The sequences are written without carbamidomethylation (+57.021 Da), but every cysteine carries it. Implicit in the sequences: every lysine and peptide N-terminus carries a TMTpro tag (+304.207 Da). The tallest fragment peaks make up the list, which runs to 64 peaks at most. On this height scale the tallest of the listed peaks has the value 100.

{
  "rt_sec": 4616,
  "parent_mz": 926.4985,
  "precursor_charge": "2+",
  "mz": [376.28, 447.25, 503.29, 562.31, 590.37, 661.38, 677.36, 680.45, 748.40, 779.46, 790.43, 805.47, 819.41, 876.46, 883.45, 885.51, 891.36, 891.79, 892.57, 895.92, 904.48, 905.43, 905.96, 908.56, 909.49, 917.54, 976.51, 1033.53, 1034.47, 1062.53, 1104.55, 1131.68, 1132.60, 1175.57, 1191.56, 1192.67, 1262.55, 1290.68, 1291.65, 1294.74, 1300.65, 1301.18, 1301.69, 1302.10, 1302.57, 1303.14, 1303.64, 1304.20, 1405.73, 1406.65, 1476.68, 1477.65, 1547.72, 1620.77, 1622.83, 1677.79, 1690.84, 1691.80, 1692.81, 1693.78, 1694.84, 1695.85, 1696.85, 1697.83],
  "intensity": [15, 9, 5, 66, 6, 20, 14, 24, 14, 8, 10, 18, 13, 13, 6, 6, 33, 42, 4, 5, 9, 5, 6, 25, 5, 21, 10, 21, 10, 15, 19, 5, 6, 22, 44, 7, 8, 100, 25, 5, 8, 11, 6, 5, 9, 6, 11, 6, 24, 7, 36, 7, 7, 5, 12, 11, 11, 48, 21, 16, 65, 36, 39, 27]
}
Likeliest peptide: AADVSAGWLSSGTGLR (99%)
Modified residues: only the fixed ones
Chemical formula: C74[13C]7H131N21[15N]2O26
Share of listed intensity explained: 51%
Bond coverage: 12 of 15
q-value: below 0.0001
Protein match: Rod shape-determining protein MreD (KY5_2723c, A0A291Q7P2)
Marked peaks: 503.29: y5, 590.37: y6, 677.36: y7, 790.43: y8, 976.51: y9, 1033.53: y10, 1104.55: y11, 1191.56: y12, 1290.68: y13, 1405.73: y14, 1476.68: y15, 376.28: b1, 447.25: b2, 562.31: b3, 661.38: b4, 748.40: b5, 819.41: b6, 876.46: b7, 1062.53: b8, 1175.57: b9, 1262.55: b10, 1677.79: b15, 1547.72: b14-NH3, 917.54: precursor-H2O²⁺, 1034.47: y10+i, 1192.67: y12+i, 1291.65: y13+i, 1477.65: y15+i

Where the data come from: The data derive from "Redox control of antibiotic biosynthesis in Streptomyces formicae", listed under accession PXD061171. Sampled organism(s): Streptomyces formicae. Protein digestion was performed with trypsin. These are CID spectra acquired on Orbitrap Eclipse. Low-resolution MS/MS; allow 0.5 m/z on fragment masses.